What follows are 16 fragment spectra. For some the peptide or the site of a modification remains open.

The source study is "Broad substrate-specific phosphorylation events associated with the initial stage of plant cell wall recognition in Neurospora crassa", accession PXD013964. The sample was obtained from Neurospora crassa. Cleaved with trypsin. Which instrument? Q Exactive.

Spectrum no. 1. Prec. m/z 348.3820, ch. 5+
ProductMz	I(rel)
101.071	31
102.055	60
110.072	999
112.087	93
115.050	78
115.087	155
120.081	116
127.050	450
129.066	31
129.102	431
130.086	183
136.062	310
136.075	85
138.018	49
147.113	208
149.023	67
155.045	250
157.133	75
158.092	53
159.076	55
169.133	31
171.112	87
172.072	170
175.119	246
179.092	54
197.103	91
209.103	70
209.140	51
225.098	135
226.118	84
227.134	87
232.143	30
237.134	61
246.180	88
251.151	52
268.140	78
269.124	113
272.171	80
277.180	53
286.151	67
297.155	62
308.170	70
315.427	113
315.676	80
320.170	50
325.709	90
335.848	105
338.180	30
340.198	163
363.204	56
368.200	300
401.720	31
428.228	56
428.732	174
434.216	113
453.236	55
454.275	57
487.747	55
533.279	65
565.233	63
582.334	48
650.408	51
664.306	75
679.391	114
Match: GNPTGASHLSHPQAHVK (prob. 90%)
Modifications: none | Chemical formula: C74H116N26O23 | Calculated monoisotopic mass: 1736.8707 Da | Error: +1.7 ppm | Measured neutral mass: 1736.874 Da
Matched peaks: [(147.11, "y1+"), (246.18, "y2+"), (454.28, "y4+"), (582.33, "y5+"), (679.39, "y6+"), (340.20, "y6++"), (227.13, "y6+++"), (172.07, "b2+"), (269.12, "b3+"), (129.10, "y1-H2O+"), (130.09, "y1-NH3+"), (155.05, "b2-NH3+"), (297.16, "int(PQA)"), (308.17, "int(AHV)"), (320.17, "int(SHL-H2O)"), (338.18, "int(SHL)"), (434.22, "int(HPQA)"), (533.28, "int(PQAHV)"), (101.07, "imm Q"), (110.07, "imm H")]

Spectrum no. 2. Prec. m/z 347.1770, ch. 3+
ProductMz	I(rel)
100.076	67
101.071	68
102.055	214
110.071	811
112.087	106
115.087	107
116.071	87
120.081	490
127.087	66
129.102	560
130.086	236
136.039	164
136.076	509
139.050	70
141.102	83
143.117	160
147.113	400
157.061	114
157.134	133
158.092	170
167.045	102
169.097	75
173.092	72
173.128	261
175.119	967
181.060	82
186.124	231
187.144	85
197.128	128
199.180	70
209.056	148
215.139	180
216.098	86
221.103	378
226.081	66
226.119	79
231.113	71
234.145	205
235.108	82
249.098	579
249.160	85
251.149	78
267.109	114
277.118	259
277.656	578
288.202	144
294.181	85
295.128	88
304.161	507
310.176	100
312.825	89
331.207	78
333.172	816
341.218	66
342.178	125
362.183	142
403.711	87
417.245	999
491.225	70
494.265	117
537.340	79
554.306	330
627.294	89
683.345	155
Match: NEIEHLER (prob. 99%)
Modifications: none | Chemical formula: C43H70N14O16 | Calculated monoisotopic mass: 1038.5094 Da | Error: -0.2 ppm | Measured neutral mass: 1038.509 Da
Matched peaks: [(175.12, "y1+"), (304.16, "y2+"), (417.25, "y3+"), (554.31, "y4+"), (277.66, "y4++"), (683.35, "y5+"), (342.18, "y5++"), (158.09, "y1-NH3+"), (333.17, "y5-H2O++"), (226.08, "b2-H2O+"), (216.10, "a2+"), (249.10, "int(EH-H2O)"), (251.15, "int(HL)"), (267.11, "int(EH)"), (102.06, "imm E"), (110.07, "imm H"), (112.09, "imm R-NH3")]

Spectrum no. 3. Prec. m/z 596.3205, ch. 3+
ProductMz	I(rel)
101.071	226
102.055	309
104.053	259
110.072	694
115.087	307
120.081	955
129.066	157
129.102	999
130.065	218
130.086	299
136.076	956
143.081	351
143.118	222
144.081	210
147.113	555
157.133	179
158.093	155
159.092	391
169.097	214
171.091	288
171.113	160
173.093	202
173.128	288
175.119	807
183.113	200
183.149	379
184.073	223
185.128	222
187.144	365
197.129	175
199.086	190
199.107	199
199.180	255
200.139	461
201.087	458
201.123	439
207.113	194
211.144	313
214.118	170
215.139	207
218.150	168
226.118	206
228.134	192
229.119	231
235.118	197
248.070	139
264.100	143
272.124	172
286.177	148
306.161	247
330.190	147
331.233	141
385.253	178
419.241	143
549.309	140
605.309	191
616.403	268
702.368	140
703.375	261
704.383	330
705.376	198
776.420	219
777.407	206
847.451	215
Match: VEGGGTTGQAEAITLAIAK (prob. 90%)
Modifications: none | Chemical formula: C76H131N21O28 | Calculated monoisotopic mass: 1785.9472 Da | Error: -4.2 ppm | Measured neutral mass: 1785.940 Da
Matched peaks: [(147.11, "y1+"), (218.15, "y2+"), (331.23, "y3+"), (616.40, "y6+"), (229.12, "b2+"), (129.10, "y1-H2O+"), (130.09, "y1-NH3+"), (200.14, "y2-H2O+"), (201.12, "a2+"), (101.07, "imm Q"), (102.06, "imm E")]

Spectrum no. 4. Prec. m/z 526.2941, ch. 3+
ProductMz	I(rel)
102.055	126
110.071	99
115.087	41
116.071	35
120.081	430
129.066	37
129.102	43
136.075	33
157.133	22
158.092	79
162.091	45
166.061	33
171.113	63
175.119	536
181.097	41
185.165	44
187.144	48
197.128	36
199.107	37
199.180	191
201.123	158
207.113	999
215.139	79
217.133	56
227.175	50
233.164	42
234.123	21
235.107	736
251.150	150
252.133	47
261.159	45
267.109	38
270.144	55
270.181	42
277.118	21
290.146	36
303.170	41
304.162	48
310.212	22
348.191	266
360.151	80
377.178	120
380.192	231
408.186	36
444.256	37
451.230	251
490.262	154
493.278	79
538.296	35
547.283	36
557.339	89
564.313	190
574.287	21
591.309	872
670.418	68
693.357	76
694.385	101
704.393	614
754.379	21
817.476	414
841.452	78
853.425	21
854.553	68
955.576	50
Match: DIGIVLINQHIADR (prob. 50%) or something else (prob. 50%)
Measured neutral mass: 1575.860 Da
Matched peaks: [(175.12, "y1+"), (290.15, "y2+"), (181.10, "y3++"), (853.43, "y7+"), (158.09, "y1-NH3+"), (201.12, "a2+"), (110.07, "imm H")]

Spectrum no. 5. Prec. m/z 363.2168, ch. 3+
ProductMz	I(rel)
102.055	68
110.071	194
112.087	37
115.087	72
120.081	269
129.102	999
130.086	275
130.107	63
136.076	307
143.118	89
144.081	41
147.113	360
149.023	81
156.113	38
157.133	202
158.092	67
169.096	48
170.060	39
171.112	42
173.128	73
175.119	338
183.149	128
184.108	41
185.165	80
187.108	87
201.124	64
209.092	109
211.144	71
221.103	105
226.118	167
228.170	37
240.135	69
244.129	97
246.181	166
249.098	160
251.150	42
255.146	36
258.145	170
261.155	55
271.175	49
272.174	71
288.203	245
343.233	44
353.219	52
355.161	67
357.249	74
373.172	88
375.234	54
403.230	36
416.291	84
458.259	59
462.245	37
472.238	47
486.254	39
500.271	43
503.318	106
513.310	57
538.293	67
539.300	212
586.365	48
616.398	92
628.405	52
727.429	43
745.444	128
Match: VDKELSGLVK (prob. 99%)
Modifications: none | Chemical formula: C48H86N12O16 | Calculated monoisotopic mass: 1086.6285 Da | Error: +0.1 ppm | Measured neutral mass: 1086.629 Da
Matched peaks: [(147.11, "y1+"), (246.18, "y2+"), (416.29, "y4+"), (503.32, "y5+"), (616.40, "y6+"), (745.44, "y7+"), (472.24, "b4+"), (129.10, "y1-H2O+"), (130.09, "y1-NH3+"), (228.17, "y2-H2O+"), (727.43, "y7-H2O+"), (187.11, "a2+"), (102.06, "imm E"), (130.11, "y1-H2O+ M+1")]

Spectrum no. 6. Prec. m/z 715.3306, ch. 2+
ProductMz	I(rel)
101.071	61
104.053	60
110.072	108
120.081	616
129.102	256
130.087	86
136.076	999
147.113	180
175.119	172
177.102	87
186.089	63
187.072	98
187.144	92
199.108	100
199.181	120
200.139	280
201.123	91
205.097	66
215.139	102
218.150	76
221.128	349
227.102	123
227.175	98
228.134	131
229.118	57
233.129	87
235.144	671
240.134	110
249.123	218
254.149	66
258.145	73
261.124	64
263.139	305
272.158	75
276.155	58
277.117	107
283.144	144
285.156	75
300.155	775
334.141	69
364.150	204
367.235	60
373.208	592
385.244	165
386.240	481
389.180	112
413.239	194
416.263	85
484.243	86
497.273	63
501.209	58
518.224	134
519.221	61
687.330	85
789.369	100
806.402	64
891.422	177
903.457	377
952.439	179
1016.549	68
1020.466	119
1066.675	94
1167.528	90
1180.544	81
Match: VYFEGFNAEPEK (prob. 90%)
Modifications: none | Chemical formula: C67H92N14O21 | Calculated monoisotopic mass: 1428.6561 Da | Error: -6.6 ppm | Measured neutral mass: 1428.647 Da
Matched peaks: [(147.11, "y1+"), (276.16, "y2+"), (373.21, "y3+"), (687.33, "y6+"), (891.42, "y8+"), (1020.47, "y9+"), (1167.53, "y10+"), (263.14, "b2+"), (129.10, "y1-H2O+"), (130.09, "y1-NH3+"), (258.15, "y2-H2O+"), (484.24, "y4-H2O+"), (235.14, "a2+"), (334.14, "int(FEG)"), (120.08, "imm F"), (136.08, "imm Y")]

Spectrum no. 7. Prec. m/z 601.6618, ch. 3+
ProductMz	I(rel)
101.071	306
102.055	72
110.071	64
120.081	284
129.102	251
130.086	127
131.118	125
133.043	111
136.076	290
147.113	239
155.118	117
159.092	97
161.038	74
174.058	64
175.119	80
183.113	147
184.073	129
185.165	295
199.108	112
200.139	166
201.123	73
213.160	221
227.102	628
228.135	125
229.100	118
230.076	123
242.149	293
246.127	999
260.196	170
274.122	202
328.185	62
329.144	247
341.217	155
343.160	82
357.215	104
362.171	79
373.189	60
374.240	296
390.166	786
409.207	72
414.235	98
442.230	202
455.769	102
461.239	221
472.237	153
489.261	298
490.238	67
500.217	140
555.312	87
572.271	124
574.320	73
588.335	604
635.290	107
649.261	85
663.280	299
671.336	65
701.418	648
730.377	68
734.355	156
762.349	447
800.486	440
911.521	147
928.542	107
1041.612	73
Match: C[Carbamidomethyl]LPEYVLQVIVDNLK (prob. 99%)
Modifications: carbamidomethylation on C1 | Chemical formula: C82H135N19O24S | Calculated monoisotopic mass: 1801.9648 Da | Error: -0.7 ppm | Measured neutral mass: 1801.964 Da
Matched peaks: [(147.11, "y1+"), (260.20, "y2+"), (374.24, "y3+"), (489.26, "y4+"), (588.34, "y5+"), (701.42, "y6+"), (800.49, "y7+"), (928.54, "y8+"), (274.12, "b2+"), (500.22, "b4+"), (663.28, "b5+"), (762.35, "b6+"), (129.10, "y1-H2O+"), (130.09, "y1-NH3+"), (357.22, "y3-NH3+"), (472.24, "y4-NH3+"), (911.52, "y8-NH3+"), (455.77, "y8-H2O++"), (133.04, "a1+"), (246.13, "a2+"), (734.36, "a6+"), (185.17, "int(VL-CO)"), (199.11, "int(PE-CO)"), (200.14, "int(QV-CO)"), (213.16, "int(VL)"), (227.10, "int(PE)"), (228.14, "int(QV)"), (230.08, "int(DN)"), (242.15, "int(LQ)"), (328.19, "int(IVD)"), (329.14, "int(VDN)"), (341.22, "int(VLQ)"), (343.16, "int(DNL)"), (390.17, "int(PEY)"), (442.23, "int(IVDN)"), (730.38, "int(PEYVLQ)"), (101.07, "imm Q"), (102.06, "imm E"), (136.08, "imm Y")]

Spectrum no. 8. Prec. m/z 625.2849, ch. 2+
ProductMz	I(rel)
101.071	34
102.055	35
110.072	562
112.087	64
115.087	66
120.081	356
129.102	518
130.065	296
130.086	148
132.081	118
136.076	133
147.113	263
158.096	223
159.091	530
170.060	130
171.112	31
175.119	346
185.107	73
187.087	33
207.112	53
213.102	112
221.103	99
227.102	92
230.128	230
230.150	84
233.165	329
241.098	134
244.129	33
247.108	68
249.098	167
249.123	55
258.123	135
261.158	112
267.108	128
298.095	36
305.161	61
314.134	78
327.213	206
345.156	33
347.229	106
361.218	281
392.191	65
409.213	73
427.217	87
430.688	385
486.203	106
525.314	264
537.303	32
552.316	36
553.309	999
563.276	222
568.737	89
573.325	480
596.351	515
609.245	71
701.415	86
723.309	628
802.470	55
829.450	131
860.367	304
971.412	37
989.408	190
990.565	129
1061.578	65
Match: LFEHC[Carbamidomethyl]SDSVR (prob. 99%)
Modifications: carbamidomethylation on C5 | Chemical formula: C52H80N16O18S | Calculated monoisotopic mass: 1248.5557 Da | Error: -0.4 ppm | Measured neutral mass: 1248.555 Da
Matched peaks: [(175.12, "y1+"), (361.22, "y3+"), (563.28, "y5+"), (723.31, "y6+"), (860.37, "y7+"), (430.69, "y7++"), (989.41, "y8+"), (568.74, "y9++"), (261.16, "b2+"), (971.41, "y8-H2O+"), (486.20, "y8-H2O++"), (233.17, "a2+"), (102.06, "imm E"), (110.07, "imm H"), (112.09, "imm R-NH3"), (120.08, "imm F")]

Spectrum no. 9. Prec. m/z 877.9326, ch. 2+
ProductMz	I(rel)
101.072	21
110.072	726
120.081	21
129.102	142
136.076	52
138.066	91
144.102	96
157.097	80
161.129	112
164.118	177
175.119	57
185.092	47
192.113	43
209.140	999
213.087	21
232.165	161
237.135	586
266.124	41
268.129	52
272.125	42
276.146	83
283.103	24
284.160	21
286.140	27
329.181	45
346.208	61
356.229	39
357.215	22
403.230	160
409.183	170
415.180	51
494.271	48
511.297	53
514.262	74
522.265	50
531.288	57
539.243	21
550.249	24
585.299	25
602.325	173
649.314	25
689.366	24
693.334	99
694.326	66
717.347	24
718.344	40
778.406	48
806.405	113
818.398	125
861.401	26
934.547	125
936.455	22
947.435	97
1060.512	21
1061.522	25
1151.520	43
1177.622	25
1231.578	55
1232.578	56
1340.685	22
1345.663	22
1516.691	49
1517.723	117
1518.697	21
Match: SPTEYNEPNVLHQVK (prob. 90%)
Modifications: none | Chemical formula: C77H119N21O26 | Calculated monoisotopic mass: 1753.8635 Da | Error: -7.3 ppm | Measured neutral mass: 1753.851 Da
Matched peaks: [(511.30, "y4+"), (934.55, "y8+"), (1177.62, "y10+"), (1340.69, "y11+"), (185.09, "b2+"), (286.14, "b3+"), (415.18, "b4+"), (129.10, "y1-H2O+"), (356.23, "y3-H2O+"), (357.22, "y3-NH3+"), (494.27, "y4-NH3+"), (268.13, "b3-H2O+"), (157.10, "a2+"), (689.37, "int(PNVLHQ)"), (101.07, "imm Q"), (110.07, "imm H"), (136.08, "imm Y")]

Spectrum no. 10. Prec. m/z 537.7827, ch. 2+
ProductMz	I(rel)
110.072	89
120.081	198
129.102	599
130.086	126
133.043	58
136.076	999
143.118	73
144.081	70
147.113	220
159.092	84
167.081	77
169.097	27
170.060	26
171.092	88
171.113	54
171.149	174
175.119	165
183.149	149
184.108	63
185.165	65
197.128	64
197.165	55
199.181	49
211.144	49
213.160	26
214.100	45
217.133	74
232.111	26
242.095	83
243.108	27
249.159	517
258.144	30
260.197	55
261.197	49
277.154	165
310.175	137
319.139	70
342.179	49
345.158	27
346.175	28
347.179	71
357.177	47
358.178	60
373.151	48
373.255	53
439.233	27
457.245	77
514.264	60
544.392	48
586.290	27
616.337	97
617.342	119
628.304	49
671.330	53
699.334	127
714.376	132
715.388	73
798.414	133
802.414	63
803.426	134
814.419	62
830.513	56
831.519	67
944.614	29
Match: YLVANGFYK (prob. 99%)
Modifications: none | Chemical formula: C53H75N11O13 | Calculated monoisotopic mass: 1073.5546 Da | Error: -3.5 ppm | Measured neutral mass: 1073.551 Da
Matched peaks: [(147.11, "y1+"), (310.18, "y2+"), (457.25, "y3+"), (514.26, "y4+"), (628.30, "y5+"), (699.33, "y6+"), (798.41, "y7+"), (277.15, "b2+"), (129.10, "y1-H2O+"), (130.09, "y1-NH3+"), (439.23, "y3-H2O+"), (249.16, "a2+"), (143.12, "int(VA-CO)"), (171.11, "int(VA)"), (185.17, "int(LV-CO)"), (213.16, "int(LV)"), (243.11, "int(ANG)"), (319.14, "int(NGF)"), (342.18, "int(VANG)"), (120.08, "imm F"), (136.08, "imm Y")]

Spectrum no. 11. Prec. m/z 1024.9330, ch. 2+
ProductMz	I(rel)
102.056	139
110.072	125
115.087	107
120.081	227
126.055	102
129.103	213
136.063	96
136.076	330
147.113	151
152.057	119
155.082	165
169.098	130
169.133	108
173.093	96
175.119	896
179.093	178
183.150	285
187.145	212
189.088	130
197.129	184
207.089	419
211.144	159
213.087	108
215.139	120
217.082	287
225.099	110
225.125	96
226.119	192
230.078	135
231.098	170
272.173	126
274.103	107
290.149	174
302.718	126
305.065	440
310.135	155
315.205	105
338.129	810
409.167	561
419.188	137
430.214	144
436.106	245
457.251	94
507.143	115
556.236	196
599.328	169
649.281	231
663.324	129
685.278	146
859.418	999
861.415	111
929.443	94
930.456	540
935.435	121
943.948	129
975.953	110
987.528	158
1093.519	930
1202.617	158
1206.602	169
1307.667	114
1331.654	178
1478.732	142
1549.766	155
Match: S[Phospho]HMAFENTSTSIAAAQM[Oxidation]R (prob. 90%)
Modifications: phosphorylation on S1 and oxidation on M17 | Chemical formula: C80H130N25O32PS2 | Calculated monoisotopic mass: 2047.8493 Da | Error: +1.1 ppm | Measured neutral mass: 2047.851 Da
Matched peaks: [(175.12, "y1+"), (663.32, "y6+"), (305.07, "b2+"), (436.11, "b3+"), (507.14, "b4+"), (457.25, "y4-CH4SO+"), (599.33, "y6-CH4SO+"), (987.53, "y10-CH4SO+"), (1202.62, "y12-CH4SO+"), (1331.65, "y13-CH4SO+"), (1478.73, "y14-CH4SO+"), (1549.77, "y15-CH4SO+"), (207.09, "b2-H3PO4+"), (338.13, "b3-H3PO4+"), (409.17, "b4-H3PO4+"), (556.24, "b5-H3PO4+"), (685.28, "b6-H3PO4+"), (975.95, "parent-H3PO4++"), (102.06, "imm E"), (110.07, "imm H"), (120.08, "imm F")]

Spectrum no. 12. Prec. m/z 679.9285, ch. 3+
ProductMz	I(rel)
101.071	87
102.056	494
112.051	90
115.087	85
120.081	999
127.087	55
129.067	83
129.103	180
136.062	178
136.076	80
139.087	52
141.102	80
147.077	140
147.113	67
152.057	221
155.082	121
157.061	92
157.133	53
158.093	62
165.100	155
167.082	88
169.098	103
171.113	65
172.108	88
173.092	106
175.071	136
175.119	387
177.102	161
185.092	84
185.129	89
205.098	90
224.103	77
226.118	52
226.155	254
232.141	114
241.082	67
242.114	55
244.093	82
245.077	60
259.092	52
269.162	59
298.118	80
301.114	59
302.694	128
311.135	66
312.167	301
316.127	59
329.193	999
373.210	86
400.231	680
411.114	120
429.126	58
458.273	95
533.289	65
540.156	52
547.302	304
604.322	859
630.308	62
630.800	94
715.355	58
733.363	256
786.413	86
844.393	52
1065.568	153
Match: SSSGPSFES[Phospho]DDEEGFAPGR (prob. 45%) or SSS[Phospho]GPSFESDDEEGFAPGR (prob. 20%) or SSSGPS[Phospho]FESDDEEGFAPGR (prob. 20%) or something else (prob. 15%)
Measured neutral mass: 2036.764 Da
Matched peaks (top candidate): [(175.12, "y1+"), (232.14, "y2+"), (329.19, "y3+"), (165.10, "y3++"), (400.23, "y4+"), (547.30, "y5+"), (604.32, "y6+"), (733.36, "y7+"), (175.07, "b2+"), (158.09, "y1-NH3+"), (312.17, "y3-NH3+"), (715.36, "y7-H2O+"), (844.39, "y8-H2O+"), (157.06, "b2-H2O+"), (244.09, "b3-H2O+"), (301.11, "b4-H2O+"), (147.08, "a2+"), (127.09, "int(GP-CO)"), (141.10, "int(AP-CO)"), (155.08, "int(GP)"), (167.08, "int(PS-H2O)"), (169.10, "int(AP)"), (177.10, "int(GF-CO)"), (185.09, "int(PS)"), (205.10, "int(GF)"), (224.10, "int(SGP-H2O)"), (226.12, "int(APG)"), (241.08, "int(EE-H2O)"), (242.11, "int(SGP)"), (245.08, "int(DE)"), (259.09, "int(EE)"), (102.06, "imm E"), (120.08, "imm F")]

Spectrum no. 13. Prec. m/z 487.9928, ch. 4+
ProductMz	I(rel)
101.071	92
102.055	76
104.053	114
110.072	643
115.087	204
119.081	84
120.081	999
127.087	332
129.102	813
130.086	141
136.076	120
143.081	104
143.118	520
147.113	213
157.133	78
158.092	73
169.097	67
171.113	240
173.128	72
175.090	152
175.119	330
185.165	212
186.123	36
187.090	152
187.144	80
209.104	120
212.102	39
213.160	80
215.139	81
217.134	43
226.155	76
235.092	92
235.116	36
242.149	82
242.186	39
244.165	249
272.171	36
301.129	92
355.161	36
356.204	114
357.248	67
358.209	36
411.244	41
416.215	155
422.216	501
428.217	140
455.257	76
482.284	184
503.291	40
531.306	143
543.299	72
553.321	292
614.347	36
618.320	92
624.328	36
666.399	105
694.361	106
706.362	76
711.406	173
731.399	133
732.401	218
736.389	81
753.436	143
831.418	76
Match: AAFPAEHAGSQESLAAHVR (prob. 90%)
Modifications: none | Chemical formula: C84H129N27O27 | Calculated monoisotopic mass: 1947.9551 Da | Error: -6.7 ppm | Measured neutral mass: 1947.942 Da
Matched peaks: [(175.12, "y1+"), (411.24, "y3+"), (482.28, "y4+"), (553.32, "y5+"), (666.40, "y6+"), (753.44, "y7+"), (143.08, "b2+"), (158.09, "y1-NH3+"), (115.09, "a2+"), (101.07, "imm Q"), (102.06, "imm E"), (110.07, "imm H"), (120.08, "imm F")]

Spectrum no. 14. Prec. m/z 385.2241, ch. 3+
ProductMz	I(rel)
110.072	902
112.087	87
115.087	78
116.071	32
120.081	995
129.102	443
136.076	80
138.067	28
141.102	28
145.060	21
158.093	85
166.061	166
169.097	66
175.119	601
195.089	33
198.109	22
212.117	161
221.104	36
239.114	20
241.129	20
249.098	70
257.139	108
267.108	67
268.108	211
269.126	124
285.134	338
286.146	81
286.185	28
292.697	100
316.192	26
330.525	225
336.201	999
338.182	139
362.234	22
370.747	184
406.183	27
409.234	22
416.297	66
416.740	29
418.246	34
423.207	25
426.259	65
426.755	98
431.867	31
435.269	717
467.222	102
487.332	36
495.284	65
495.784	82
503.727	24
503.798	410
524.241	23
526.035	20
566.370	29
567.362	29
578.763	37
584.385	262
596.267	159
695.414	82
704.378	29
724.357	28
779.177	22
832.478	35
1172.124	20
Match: FHERPALKR (prob. 99%)
Modifications: none | Chemical formula: C52H84N18O12 | Calculated monoisotopic mass: 1152.6516 Da | Error: -1.0 ppm | Measured neutral mass: 1152.650 Da
Matched peaks: [(175.12, "y1+"), (416.30, "y3+"), (487.33, "y4+"), (584.39, "y5+"), (292.70, "y5++"), (370.75, "y6++"), (435.27, "y7++"), (503.80, "y8++"), (336.20, "y8+++"), (285.13, "b2+"), (158.09, "y1-NH3+"), (286.19, "y2-NH3+"), (567.36, "y5-NH3+"), (362.23, "y6-NH3++"), (426.26, "y7-H2O++"), (426.76, "y7-NH3++"), (495.28, "y8-NH3++"), (257.14, "a2+"), (141.10, "int(PA-CO)"), (169.10, "int(PA)"), (239.11, "int(HE-CO)"), (249.10, "int(HE-H2O)"), (267.11, "int(HE)"), (423.21, "int(HER)"), (110.07, "imm H"), (112.09, "imm R-NH3"), (120.08, "imm F")]

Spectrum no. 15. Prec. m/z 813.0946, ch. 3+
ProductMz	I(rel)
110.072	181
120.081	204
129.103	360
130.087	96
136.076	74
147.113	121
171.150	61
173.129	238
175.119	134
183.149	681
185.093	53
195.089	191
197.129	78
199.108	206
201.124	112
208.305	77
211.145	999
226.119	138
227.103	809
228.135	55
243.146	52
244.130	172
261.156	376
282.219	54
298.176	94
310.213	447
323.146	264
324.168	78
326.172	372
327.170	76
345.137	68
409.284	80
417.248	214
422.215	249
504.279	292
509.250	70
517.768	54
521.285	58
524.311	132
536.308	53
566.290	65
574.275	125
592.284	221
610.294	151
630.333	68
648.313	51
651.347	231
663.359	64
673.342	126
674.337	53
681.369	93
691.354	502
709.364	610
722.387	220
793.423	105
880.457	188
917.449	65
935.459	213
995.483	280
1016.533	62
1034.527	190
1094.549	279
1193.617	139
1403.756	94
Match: GHQVSTVPEVPLVVDSAAFSGVNK (prob. 99%)
Modifications: none | Chemical formula: C108H173N29O35 | Calculated monoisotopic mass: 2436.2649 Da | Error: -1.2 ppm | Measured neutral mass: 2436.262 Da
Matched peaks: [(147.11, "y1+"), (261.16, "y2+"), (417.25, "y4+"), (504.28, "y5+"), (651.35, "y6+"), (722.39, "y7+"), (793.42, "y8+"), (880.46, "y9+"), (995.48, "y10+"), (1094.55, "y11+"), (1193.62, "y12+"), (1403.76, "y14+"), (195.09, "b2+"), (323.15, "b3+"), (422.22, "b4+"), (509.25, "b5+"), (610.29, "b6+"), (709.36, "b7+"), (935.46, "b9+"), (1034.53, "b10+"), (517.77, "b10++"), (566.29, "b11++"), (129.10, "y1-H2O+"), (130.09, "y1-NH3+"), (243.15, "y2-H2O+"), (244.13, "y2-NH3+"), (592.28, "b6-H2O+"), (691.35, "b7-H2O+"), (917.45, "b9-H2O+"), (663.36, "b13-H2O++"), (681.37, "a7+"), (173.13, "int(TV-CO)"), (183.15, "int(PL-CO)"), (197.13, "int(VP)"), (199.11, "int(PE-CO)"), (201.12, "int(TV)"), (211.15, "int(PL)"), (227.10, "int(PE)"), (228.14, "int(QV)"), (298.18, "int(TVP)"), (310.21, "int(VPL)"), (326.17, "int(VPE)"), (409.28, "int(VPLV)"), (524.31, "int(PLVVD)"), (536.31, "int(PEVPL)"), (110.07, "imm H"), (120.08, "imm F")]

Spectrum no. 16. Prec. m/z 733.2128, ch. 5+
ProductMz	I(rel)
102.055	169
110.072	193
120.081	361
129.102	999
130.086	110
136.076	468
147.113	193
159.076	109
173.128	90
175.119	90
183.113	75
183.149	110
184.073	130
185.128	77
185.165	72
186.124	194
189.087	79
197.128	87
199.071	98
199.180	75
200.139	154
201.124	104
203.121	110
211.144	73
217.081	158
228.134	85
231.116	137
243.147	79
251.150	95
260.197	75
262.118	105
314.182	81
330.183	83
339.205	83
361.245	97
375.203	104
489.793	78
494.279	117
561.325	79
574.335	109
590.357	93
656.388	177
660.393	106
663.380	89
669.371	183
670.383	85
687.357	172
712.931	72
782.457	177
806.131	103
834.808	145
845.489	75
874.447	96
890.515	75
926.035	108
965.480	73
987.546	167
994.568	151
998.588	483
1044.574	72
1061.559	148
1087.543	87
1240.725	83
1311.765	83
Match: AKFNLLSASEVSGTGLVHAGANLLAGGKPIQVAETLK (prob. 90%)
Modifications: none | Chemical formula: C163H273N45O50 | Calculated monoisotopic mass: 3661.0203 Da | Error: +2.0 ppm | Measured neutral mass: 3661.028 Da
Matched peaks: [(147.11, "y1+"), (260.20, "y2+"), (361.25, "y3+"), (561.33, "y5+"), (660.39, "y6+"), (998.59, "y9+"), (1240.73, "y12+"), (1311.77, "y13+"), (656.39, "y13++"), (712.93, "y14++"), (890.52, "y18++"), (926.04, "y19++"), (994.57, "y20++"), (663.38, "y20+++"), (834.81, "y26+++"), (200.14, "b2+"), (574.34, "b5+"), (845.49, "b8+"), (1061.56, "b10+"), (129.10, "y1-H2O+"), (130.09, "y1-NH3+"), (183.11, "b2-NH3+"), (330.18, "b3-NH3+"), (243.15, "int(GGK)"), (314.18, "int(AGGK)"), (339.21, "int(PIQ)"), (375.20, "int(FNL)"), (102.06, "imm E"), (110.07, "imm H"), (120.08, "imm F")]